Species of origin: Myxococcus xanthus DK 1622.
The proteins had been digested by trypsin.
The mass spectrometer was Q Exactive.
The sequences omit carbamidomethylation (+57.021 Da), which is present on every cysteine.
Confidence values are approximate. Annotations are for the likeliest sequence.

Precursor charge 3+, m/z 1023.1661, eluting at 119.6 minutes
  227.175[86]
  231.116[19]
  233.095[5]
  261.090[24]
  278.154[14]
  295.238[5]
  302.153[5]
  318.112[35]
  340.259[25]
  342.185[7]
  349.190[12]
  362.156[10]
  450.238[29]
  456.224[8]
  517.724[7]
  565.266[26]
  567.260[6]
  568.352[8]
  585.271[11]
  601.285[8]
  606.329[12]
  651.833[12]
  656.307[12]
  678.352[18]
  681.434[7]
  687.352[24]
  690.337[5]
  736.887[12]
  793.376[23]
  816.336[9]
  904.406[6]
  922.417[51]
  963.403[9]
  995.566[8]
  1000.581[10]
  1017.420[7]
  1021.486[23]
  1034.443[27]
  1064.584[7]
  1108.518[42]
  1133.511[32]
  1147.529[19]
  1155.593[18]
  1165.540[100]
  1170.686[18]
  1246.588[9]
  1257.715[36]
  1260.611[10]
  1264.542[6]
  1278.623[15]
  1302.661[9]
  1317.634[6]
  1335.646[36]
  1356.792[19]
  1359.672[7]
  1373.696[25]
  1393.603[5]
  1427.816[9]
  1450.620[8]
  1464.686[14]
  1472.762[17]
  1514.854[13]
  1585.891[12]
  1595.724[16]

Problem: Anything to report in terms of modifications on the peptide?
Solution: No, there is none to report.

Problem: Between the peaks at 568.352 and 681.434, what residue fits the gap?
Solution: It works out to 113.082, which fits leucine or isoleucine (L/I) (residue mass 113.084).

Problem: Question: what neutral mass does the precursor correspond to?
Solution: The m/z less the proton mass (1.00728), all multiplied by 3, is 3066.476 Da.

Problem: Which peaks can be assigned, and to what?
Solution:
| m/z | ion |
|---|---|
| 278.15 | y2+ +MK |
| 349.19 | y3+ +A |
| 450.24 | y4+ +T |
| 565.27 | y5+ +D |
| 678.35 | y6+ +I |
| 793.38 | y7+ +D |
| 922.42 | y8+ +E |
| 1021.49 | y9+ +V |
| 1108.52 | y10+ +S |
| 1165.54 | y11+ +G |
| 1278.62 | y12+ +L |
| 1335.65 | y13+ +G |
| 1464.69 | y14+ +E |
| 1595.72 | y15+ +M |
| 227.18 | b2+ +IL |
| 340.26 | b3+ +I |
| 568.35 | b5+ +PM |
| 681.43 | b6+ +L |
| 995.57 | b9+ +NEA |
| 1155.59 | b10+ +C |
| 1302.66 | b11+ +F |
| 1373.70 | b12+ +A |
| 1472.76 | b13+ +V |
| 904.41 | y8-H2O+ |
| 1147.53 | y11-H2O+ |
| 1260.61 | y12-H2O+ |
| 1317.63 | y13-H2O+ |
| 231.12 | internal VM |
| 233.10 | internal ME-CO |
| 261.09 | internal ME |
| 302.15 | internal AVM |
| 318.11 | internal MEG |
| 342.19 | internal IPM |
| 585.27 | internal PMLNE |
| 656.31 | internal PMLNEA |

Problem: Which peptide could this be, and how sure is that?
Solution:
1) ILIPMLNEACFAVMEGLGSVEDIDTAMK: 99%

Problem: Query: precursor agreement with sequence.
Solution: The deviation from the calculated m/z of 1023.1668 is -0.7 ppm.

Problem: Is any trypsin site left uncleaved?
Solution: Missed cleavages: none.

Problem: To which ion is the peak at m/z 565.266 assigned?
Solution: m/z 565.266 is labelled y5+, which refers to the last 5 residues (DTAMK), charge 1+.

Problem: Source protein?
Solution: 3-hydroxybutyryl-CoA dehydrogenase (mmgB, Q1D5U1), residues 192 to 219.